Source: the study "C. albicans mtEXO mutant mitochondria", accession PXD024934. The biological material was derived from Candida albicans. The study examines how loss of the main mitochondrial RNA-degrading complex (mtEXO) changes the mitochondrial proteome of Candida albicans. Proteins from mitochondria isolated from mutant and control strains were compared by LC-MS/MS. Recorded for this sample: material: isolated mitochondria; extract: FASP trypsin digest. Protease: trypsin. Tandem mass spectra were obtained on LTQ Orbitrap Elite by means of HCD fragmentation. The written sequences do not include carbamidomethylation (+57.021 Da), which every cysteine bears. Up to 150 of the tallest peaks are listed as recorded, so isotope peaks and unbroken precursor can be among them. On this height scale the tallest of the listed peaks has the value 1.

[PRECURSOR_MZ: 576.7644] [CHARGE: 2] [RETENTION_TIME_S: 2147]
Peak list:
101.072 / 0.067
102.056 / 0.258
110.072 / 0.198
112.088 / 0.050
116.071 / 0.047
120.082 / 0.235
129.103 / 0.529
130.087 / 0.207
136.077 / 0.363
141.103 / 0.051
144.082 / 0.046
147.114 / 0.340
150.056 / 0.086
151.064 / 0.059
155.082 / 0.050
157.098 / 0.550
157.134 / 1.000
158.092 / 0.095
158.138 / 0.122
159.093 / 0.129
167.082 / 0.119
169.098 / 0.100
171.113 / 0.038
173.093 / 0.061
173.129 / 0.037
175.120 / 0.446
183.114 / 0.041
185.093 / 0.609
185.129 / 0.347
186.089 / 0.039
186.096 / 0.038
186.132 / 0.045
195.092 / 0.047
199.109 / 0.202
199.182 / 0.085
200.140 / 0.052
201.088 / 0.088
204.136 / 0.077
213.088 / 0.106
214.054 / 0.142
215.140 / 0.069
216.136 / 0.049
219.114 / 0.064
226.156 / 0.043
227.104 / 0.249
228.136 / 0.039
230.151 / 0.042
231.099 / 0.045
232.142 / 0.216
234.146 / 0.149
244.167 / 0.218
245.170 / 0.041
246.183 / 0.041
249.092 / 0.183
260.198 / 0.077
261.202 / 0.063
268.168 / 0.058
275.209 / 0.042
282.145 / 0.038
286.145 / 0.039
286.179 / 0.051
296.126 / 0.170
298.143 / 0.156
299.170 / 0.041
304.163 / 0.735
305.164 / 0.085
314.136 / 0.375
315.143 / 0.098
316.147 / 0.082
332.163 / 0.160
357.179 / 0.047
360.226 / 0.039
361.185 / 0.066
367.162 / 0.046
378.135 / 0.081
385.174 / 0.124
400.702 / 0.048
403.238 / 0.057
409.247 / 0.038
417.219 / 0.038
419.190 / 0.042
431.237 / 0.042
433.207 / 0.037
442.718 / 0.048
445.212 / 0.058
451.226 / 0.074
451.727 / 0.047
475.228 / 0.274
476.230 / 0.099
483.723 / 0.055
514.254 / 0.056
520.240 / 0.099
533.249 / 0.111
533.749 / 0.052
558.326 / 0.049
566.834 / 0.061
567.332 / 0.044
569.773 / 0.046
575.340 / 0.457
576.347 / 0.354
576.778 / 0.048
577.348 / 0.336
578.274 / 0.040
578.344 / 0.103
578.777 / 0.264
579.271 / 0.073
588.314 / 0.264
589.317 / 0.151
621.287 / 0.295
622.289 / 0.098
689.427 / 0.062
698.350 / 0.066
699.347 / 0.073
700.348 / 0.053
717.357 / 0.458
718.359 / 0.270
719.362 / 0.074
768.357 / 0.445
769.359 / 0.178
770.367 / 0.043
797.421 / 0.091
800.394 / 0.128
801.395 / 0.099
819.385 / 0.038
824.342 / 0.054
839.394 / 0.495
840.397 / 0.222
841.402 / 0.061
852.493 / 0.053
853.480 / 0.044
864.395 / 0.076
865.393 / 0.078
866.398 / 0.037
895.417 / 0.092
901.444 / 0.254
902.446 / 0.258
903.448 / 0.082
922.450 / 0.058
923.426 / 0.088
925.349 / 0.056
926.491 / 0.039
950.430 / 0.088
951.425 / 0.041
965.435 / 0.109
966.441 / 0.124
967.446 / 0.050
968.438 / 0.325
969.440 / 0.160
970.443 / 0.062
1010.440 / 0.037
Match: SPEAFTTDER (prob. 0.99)
PTMs: none | Molecular formula: C48H73N13O20 | Theoretical neutral mass: 1151.5095 Da | Precursor error: +4.1 ppm | Explained intensity: 35% | Backbone bonds with an ion: 9 of 9 | Protein: Importin N-terminal domain-containing protein (CAALFM_C700340CA, A0A1D8PQJ7) | Position in protein: 208-217 | Taxon: Candida albicans | Residues whose order the peaks leave open: none
Peak identities: E immonium = 102.056; R-17 immonium = 112.088; F immonium = 120.082; a2 = 157.098; y1-17 = 158.092; b2-18 = 167.082; y1 = 175.120; b2 = 185.093; b2 isotope = 186.096; a3 = 286.145; b3-18 = 296.126; int. PEA = 298.143; y2 = 304.163; y2 isotope = 305.164; b3 = 314.136; b3 isotope = 315.143; a4 = 357.179; b4-18 = 367.162; b4 = 385.174; y3 = 419.190; int. PEAF = 445.212; y4 = 520.240; y9(2+) = 533.249; y9(2+) isotope = 533.749; y5 = 621.287; y5 isotope = 622.289; y6 = 768.357; y6 isotope = 769.359; y6 2nd isotope = 770.367; y7 = 839.394; y7 isotope = 840.397; y7 2nd isotope = 841.402; y8-18 = 950.430; y8-18 isotope = 951.425; y8 = 968.438; y8 isotope = 969.440; y8 2nd isotope = 970.443